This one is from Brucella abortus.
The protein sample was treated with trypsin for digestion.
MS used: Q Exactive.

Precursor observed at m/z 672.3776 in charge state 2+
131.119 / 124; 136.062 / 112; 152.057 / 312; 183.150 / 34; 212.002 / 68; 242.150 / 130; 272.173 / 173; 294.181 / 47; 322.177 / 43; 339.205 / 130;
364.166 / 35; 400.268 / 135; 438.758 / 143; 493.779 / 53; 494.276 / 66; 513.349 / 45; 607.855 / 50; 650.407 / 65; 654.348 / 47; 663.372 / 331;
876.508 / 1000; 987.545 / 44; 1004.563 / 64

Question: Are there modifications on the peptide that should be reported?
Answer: None to report.

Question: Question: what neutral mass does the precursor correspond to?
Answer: First m/z − 1.00728, then × 2: 1342.741 Da.

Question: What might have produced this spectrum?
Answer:
1. EPLQPEHIKPR	99%

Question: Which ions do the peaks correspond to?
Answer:
  242.150 internal-LQ
  272.173 y2
  322.177 b3-H2O
  339.205 internal-PLQ
  400.268 y3
  438.758 y7^2
  493.779 y8-H2O^2
  494.276 y8-NH3^2
  513.349 y4
  607.855 y10^2
  650.407 y5
  663.372 parent-H2O^2
  876.508 y7
  987.545 y8-NH3
  1004.563 y8

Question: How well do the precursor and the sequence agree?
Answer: The computed m/z is 672.3751; the error is therefore +3.7 ppm.

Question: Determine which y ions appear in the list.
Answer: y2, y3, y4, y5, y7, y8 and y10.